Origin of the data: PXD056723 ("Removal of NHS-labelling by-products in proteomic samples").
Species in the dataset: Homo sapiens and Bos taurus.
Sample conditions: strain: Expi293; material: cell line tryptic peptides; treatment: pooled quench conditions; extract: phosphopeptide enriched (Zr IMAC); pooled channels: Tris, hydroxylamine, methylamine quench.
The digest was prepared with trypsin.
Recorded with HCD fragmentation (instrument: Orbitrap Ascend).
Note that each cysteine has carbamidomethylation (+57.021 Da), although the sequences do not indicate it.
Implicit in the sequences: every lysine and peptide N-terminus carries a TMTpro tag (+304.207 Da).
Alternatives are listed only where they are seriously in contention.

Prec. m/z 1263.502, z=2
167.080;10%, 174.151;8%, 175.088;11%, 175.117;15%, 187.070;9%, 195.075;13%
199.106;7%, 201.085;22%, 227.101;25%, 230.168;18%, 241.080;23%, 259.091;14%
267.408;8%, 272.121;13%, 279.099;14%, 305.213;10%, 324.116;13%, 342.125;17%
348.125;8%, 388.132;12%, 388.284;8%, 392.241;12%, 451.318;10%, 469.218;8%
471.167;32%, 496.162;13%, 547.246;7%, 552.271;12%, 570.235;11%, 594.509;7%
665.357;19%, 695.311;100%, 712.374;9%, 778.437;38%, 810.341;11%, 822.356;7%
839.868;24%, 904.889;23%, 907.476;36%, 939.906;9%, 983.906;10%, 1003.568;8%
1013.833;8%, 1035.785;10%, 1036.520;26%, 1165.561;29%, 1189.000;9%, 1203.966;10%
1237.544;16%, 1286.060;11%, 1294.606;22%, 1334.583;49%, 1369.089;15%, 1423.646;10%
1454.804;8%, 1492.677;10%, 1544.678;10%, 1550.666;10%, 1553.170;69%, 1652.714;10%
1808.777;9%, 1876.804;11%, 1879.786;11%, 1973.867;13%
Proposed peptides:
1. SCLLEEEEES[Phospho]GEEAAEAME, probability 0.99
Organism: Homo sapiens | Observed mass: 2524.989 Da | Order not shown by the fragments: S10-A17, M18-E19
Annotated peaks: y2 at 279.10, b1 at 392.24, b2 at 552.27, b3 at 665.36, b4 at 778.44, b5 at 907.48, b6 at 1036.52, b7 at 1165.56, b8 at 1294.61, b9 at 1423.65, b10-H3PO4 at 1492.68, int(EAA) at 272.12, int(EEE) at 388.13, tag ion at 305.21